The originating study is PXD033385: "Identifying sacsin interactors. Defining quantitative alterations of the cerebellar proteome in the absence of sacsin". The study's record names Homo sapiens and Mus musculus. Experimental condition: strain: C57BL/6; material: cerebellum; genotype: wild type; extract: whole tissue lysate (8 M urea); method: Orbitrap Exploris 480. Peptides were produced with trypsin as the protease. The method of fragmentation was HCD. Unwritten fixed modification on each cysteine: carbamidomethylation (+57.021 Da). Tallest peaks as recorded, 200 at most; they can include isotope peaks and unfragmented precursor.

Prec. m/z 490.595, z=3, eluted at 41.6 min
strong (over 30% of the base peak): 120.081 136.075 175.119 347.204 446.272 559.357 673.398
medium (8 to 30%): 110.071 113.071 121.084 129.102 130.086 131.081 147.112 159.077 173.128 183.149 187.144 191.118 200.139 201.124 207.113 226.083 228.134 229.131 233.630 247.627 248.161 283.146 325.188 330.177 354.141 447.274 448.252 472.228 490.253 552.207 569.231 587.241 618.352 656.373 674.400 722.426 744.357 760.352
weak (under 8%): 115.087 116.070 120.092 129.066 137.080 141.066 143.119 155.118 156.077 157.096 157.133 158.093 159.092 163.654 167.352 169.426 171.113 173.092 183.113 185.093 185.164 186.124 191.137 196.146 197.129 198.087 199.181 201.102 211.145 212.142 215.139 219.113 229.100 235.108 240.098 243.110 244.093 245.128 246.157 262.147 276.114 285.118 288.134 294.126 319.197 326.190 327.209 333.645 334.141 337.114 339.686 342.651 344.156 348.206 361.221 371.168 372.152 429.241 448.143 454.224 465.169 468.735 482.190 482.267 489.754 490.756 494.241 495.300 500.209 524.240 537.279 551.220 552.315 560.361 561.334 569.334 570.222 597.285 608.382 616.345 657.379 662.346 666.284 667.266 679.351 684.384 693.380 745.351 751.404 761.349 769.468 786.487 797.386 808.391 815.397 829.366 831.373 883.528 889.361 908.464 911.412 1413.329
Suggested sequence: ENQQSPINIVTAR (confident)
Formula: C61H104N20O22
Backbone bonds with an ion: 11 of 12
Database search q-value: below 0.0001
Order not shown by the fragments: E1-N2
Ions assigned: 158.09: y1-NH3, 175.12: y1, 226.08: b2-H2O, 229.13: y2-NH3, 244.09: b2, 246.16: y2, 325.19: PIN internal, 326.19: PIN internal 13C, 330.18: y3-NH3, 344.16: a3, 347.20: y3, 348.21: y3 13C, 354.14: b3-H2O, 371.17: NQQ internal, 372.15: b3, 429.24: y4-NH3, 446.27: y4, 447.27: y4 13C, 500.21: b4, 559.36: y5, 560.36: y5 13C, 569.23: b5-H2O, 587.24: b5, 656.37: y6-NH3, 657.38: y6-NH3 13C, 666.28: b6-H2O, 667.27: b6-NH3, 673.40: y6, 674.40: y6 13C, 786.49: y7, 883.53: y8, 911.41: b8